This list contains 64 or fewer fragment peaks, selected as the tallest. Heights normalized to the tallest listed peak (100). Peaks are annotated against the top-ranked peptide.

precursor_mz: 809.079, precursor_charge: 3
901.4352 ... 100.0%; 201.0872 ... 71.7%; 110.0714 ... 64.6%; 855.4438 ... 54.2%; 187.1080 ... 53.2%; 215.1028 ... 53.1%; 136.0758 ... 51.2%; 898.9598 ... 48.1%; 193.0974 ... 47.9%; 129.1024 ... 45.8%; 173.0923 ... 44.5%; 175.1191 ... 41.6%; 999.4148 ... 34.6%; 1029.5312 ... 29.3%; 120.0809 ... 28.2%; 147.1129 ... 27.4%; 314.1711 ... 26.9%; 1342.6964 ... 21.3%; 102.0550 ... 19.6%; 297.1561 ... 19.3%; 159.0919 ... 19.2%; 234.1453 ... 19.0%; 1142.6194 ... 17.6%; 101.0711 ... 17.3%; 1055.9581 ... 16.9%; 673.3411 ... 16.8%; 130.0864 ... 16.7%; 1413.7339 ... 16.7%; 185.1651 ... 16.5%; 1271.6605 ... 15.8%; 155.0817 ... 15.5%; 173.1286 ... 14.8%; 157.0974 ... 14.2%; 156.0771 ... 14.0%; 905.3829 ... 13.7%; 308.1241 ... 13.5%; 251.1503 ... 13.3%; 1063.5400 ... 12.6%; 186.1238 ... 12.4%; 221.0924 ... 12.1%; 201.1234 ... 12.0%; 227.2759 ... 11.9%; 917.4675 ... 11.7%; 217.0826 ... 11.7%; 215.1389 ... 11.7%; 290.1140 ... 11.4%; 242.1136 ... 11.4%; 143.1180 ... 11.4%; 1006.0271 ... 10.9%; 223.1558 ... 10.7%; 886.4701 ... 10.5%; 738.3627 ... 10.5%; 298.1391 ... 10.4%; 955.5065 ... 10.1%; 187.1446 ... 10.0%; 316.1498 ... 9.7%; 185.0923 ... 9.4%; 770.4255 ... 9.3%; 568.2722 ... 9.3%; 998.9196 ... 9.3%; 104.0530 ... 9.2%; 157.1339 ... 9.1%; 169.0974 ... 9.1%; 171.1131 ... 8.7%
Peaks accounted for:
| m/z | ion |
|---|---|
| 175.1191 | y1 +R |
| 673.3411 | y5 |
| 901.4352 | y7 +PM |
| 1029.5312 | y8 +K |
| 1142.6194 | y9 +L |
| 1271.6605 | y10 +E |
| 1342.6964 | y11 +A |
| 1413.7339 | y12 +A |
| 855.4438 | y15 2+ +PAQ |
| 898.9598 | y16 2+ +S |
| 955.5065 | y17 2+ +L |
| 1006.0271 | y18 2+ +T |
| 1063.5400 | y19 2+ +D |
| 201.0872 | b2 +AE |
| 173.0923 | a2 |
| 297.1561 | internal PAQ |
| 298.1391 | internal VDT-H2O |
| 314.1711 | internal AEL |
| 316.1498 | internal VDT |
| 568.2722 | internal PAQAAE |
| 101.0711 | imm(Q) |
| 102.0550 | imm(E) |
| 104.0530 | imm(M) |
| 159.0919 | imm(W) |
Shortlist: {"AEVDTLSPAQAAELKPMPQSWR": "almost certain, 99%"}
Modifications: none; Elemental formula: C106H169N29O34S; Calculated mass: 2424.2107 Da; Intensity explained: 45%; Bond coverage: 14 of 21; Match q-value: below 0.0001; Precursor neutral mass: 2424.215 Da; Residues whose order the peaks leave open: A1-E2, P8-Q10, P16-M17, P18-W21

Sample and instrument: Proteolysis was carried out with trypsin. Fragmentation was carried out by HCD.